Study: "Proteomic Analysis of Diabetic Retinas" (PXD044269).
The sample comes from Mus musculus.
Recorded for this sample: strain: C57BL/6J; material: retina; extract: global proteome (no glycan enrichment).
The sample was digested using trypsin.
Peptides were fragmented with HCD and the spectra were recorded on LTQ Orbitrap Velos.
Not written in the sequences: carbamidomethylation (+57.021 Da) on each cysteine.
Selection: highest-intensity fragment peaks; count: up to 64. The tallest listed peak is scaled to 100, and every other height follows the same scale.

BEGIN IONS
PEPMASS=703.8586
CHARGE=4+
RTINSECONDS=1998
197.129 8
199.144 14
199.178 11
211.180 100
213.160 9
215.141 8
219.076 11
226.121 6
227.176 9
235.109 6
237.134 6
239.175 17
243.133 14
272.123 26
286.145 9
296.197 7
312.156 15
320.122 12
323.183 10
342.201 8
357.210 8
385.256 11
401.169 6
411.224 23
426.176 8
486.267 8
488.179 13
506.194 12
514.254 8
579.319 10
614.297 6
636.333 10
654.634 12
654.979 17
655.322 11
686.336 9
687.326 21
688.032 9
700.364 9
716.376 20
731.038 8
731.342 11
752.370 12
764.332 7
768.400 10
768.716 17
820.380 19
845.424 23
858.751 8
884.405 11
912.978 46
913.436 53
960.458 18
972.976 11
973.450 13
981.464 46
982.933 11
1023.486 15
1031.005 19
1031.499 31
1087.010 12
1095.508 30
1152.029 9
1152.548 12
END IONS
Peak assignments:
* 579.319 = y(5)+
* 716.376 = y(6)+
* 845.424 = y(7)+
* 960.458 = y(8)+
* 687.326 = y(11)++
* 820.380 = y(13)++
* 981.464 = y(16)++
* 1031.005 = y(17)++
* 1095.508 = y(18)++
* 858.751 = y(22)+++
* 239.175 = b(2)+
* 296.197 = b(3)+
* 411.224 = b(4)+
* 614.297 = y(10)-NH3++
* 1087.010 = y(18)-NH3++
* 211.180 = a(2)+
* 272.123 = internal GDV
* 323.183 = internal HGK
* 342.201 = internal VIE
* 1031.499 = y(17)++ iso1
Proposed peptide: [Delta:H(2)C(2)]-VLGDVIEVHGKHEERQDEHGFISR
Est. probability: 65%
Measured neutral mass: 2811.405 Da